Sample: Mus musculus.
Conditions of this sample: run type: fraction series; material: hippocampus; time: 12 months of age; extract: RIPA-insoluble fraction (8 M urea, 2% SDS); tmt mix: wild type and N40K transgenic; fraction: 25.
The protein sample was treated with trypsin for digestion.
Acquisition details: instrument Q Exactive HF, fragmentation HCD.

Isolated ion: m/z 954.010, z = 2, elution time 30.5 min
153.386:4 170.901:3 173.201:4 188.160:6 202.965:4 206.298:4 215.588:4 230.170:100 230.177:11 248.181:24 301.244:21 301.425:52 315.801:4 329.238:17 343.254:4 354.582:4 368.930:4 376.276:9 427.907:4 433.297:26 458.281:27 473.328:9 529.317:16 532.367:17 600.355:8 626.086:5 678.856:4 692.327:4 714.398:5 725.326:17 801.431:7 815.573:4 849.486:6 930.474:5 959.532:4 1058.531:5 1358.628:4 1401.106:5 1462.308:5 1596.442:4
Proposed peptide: (+229.16)-VEAANSEQTSEVGK(+229.16) (confidence 99%)
Modified residues: a TMT 6/10/11-plex tag on the N-terminus and a TMT 6/10/11-plex tag on K14
Molecular formula: C74[13C]8H137N19[15N]2O30
Theoretical neutral mass: 1906.0049 Da
Backbone bonds with an ion: 11 of 13
From protein: Protein Mdm4 (Mdm4, O35618)
Organism: Mus musculus
Observed mass: 1906.005 Da
Order not shown by the fragments: T9-E11
What each peak is: 230.17 -> intact tag, 301.24 -> a1, 329.24 -> b1, 376.28 -> y1, 433.30 -> y2, 458.28 -> b2, 529.32 -> b3, 532.37 -> y3, 600.36 -> b4, 714.40 -> b5, 801.43 -> b6, 849.49 -> y6, 930.47 -> b7, 959.53 -> y7-H2O, 1058.53 -> b8, 1358.63 -> b11-NH3